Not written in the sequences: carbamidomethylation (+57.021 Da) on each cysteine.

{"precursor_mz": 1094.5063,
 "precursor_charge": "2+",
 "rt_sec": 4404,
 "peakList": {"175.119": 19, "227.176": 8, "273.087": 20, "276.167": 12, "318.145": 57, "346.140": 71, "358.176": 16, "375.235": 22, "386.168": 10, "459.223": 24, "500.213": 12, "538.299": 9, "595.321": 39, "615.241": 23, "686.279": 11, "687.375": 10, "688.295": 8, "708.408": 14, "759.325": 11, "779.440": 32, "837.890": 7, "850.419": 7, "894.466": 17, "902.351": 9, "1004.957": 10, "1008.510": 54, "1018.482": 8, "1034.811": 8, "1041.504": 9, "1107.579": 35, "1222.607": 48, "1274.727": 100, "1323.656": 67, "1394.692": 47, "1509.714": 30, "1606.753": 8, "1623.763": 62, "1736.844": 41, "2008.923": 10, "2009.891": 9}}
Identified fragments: [(175.12, "y1"), (276.17, "y2"), (375.24, "y3"), (538.30, "y4"), (595.32, "y5"), (708.41, "y6"), (779.44, "y7"), (894.47, "y8"), (1008.51, "y9"), (1107.58, "y10"), (1222.61, "y11"), (1323.66, "y12"), (1394.69, "y13"), (1509.71, "y14"), (1623.76, "y15"), (1736.84, "y16")]
Match: [Acetyl]-M[Oxidation]DFINDATDVNDALGYVTR (90%)
Formula: C93H142N24O35S
Theoretical neutral mass: 2186.9790 Da
Mass error: +8.7 ppm
Backbone bonds with an ion: 16 of 18
Protein match: Collagen alpha-1(VI) chain (COL6A1, P12109)
Position in protein: 907-925
Taxon: Homo sapiens
Observed mass: 2186.998 Da
Residues whose order the peaks leave open: M1-F3

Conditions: Species sampled: Homo sapiens. Recorded for this sample: material: lung tissue; clinical group: adjacent non-malignant lung tissue; method: nanoLC-MS/MS, Q Exactive Plus, data-dependent, label-free. The spectra were recorded with HCD fragmentation.